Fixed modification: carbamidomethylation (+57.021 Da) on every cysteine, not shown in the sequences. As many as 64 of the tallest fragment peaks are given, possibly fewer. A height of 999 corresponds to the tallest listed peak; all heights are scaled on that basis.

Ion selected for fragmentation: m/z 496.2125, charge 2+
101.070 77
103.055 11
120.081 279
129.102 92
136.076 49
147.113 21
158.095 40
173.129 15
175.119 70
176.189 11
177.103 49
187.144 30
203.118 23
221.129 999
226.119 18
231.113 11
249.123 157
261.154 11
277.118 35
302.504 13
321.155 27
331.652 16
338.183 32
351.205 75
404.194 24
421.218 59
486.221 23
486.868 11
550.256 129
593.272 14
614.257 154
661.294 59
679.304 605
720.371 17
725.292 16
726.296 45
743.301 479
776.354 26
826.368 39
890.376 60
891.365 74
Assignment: TFEEM[Oxidation]YR (99%)
Formula: C43H62N10O15S; Error: -1.2 ppm; Intensity explained: 78%; Cleavages seen: 5 of 6; Precursor neutral mass: 990.410 Da; Order taken from the database: E4-M5
Peak identities: 120.081 is imm F, 136.076 is imm Y, 158.095 is y1-NH3, 175.119 is y1, 221.129 is a2, 231.113 is b2-H2O, 249.123 is b2, 277.118 is internal-FE, 321.155 is y2-NH3, 338.183 is y2, 421.218 is y3-CH4SO, 614.257 is y4, 679.304 is y5-CH4SO, 725.292 is y5-H2O, 743.301 is y5, 826.368 is y6-CH4SO, 890.376 is y6

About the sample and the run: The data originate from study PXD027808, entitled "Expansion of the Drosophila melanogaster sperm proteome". Taxonomy: Drosophila melanogaster. The sample: strain: w1118; material: sperm from seminal vesicles; time: 7 days old; medium: cornmeal medium. Enzyme: trypsin. Note that the instrument was Q Exactive.